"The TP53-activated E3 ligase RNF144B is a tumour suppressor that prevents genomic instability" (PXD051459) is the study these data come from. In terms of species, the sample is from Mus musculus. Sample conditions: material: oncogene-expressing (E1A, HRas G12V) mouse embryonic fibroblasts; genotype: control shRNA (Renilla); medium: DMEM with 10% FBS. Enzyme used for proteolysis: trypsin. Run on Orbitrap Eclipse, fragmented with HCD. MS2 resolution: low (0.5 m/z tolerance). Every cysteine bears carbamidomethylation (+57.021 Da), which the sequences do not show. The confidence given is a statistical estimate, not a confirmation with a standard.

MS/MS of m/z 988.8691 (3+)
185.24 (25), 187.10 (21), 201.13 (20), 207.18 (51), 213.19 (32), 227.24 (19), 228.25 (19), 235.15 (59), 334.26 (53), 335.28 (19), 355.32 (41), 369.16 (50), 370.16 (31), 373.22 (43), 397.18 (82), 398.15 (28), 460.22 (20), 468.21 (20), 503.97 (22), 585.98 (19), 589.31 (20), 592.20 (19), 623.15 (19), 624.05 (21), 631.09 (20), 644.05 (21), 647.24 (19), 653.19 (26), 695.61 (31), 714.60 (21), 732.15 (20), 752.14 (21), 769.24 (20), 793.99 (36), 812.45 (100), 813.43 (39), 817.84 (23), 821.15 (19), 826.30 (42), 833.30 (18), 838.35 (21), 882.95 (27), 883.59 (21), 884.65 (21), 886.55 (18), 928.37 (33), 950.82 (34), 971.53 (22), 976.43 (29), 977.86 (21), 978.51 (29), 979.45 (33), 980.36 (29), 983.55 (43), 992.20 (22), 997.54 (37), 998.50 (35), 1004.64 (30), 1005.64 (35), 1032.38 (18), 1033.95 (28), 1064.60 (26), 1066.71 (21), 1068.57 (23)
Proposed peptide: DSGHPETLINLIVLSQHLGKPPEVTNR
ID confidence: 90%
Could also be: nothing close
Calculated monoisotopic mass: 2963.5829 Da
Mass error: +0.9 ppm
Protein: Coatomer subunit epsilon (Cope, O89079)
Precursor neutral mass: 2963.585 Da
Assigned peaks:
mz,ion
812.45,y7
997.54,y9
732.15,y13^2+
838.35,y15^2+
397.18,b4
623.15,b6
589.31,b11^2+
695.61,b13^2+
752.14,b14^2+
928.37,b17^2+
826.30,b23^3+
950.82,y26^3+ or y17^2+
1064.60,b10 or y19^2+
398.15,b4 isotope
813.43,y7 isotope